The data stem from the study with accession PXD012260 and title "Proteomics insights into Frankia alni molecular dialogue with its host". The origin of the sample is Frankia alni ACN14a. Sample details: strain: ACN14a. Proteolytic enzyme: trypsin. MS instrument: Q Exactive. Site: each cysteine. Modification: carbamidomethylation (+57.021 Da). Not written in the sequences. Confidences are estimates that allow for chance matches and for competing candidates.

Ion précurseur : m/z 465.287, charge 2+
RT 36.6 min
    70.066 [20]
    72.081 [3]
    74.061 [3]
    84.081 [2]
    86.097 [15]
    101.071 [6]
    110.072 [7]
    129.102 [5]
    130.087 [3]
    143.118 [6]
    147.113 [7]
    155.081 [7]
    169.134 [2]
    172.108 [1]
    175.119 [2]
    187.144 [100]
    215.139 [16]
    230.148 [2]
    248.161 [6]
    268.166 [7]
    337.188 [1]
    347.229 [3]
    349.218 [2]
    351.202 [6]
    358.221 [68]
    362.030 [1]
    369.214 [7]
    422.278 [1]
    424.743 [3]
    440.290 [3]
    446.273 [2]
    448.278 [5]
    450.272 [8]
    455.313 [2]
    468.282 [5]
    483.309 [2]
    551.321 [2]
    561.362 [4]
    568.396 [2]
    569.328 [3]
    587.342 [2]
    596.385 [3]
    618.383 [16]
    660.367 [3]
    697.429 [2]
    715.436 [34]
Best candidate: TLPGLTVTK
Assignment confidence: 99%
Mods: none; Chemical formula: C42H76N10O13; Theoretical neutral mass: 928.5593 Da; Intensity explained: 86%; Backbone bonds with an ion: 7 of 8; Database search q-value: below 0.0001; From protein: Zn-dependent hydrolase (FRAAL4596, Q0RGZ7); Position in protein: 32-40; Taxon: Frankia alni; Order not shown by the fragments: T1-L2
Fragment matches:
70.066: Imm-P
72.081: Imm-V
74.061: a1
84.081: Imm-K-17
86.097: Imm-L/I
129.102: y1-18
130.087: y1-17
147.113: y1
155.081: int(PG)
187.144: a2
215.139: b2
230.148: y2-18
248.161: y2
268.166: int(LPG)
347.229: y3
349.218: y7-18^2+
351.202: b4-18
358.221: y7^2+
369.214: b4
448.278: y4
468.282: int(PGLTV)
561.362: y5
569.328: int(PGLTVT)
618.383: y6
697.429: y7-18
715.436: y7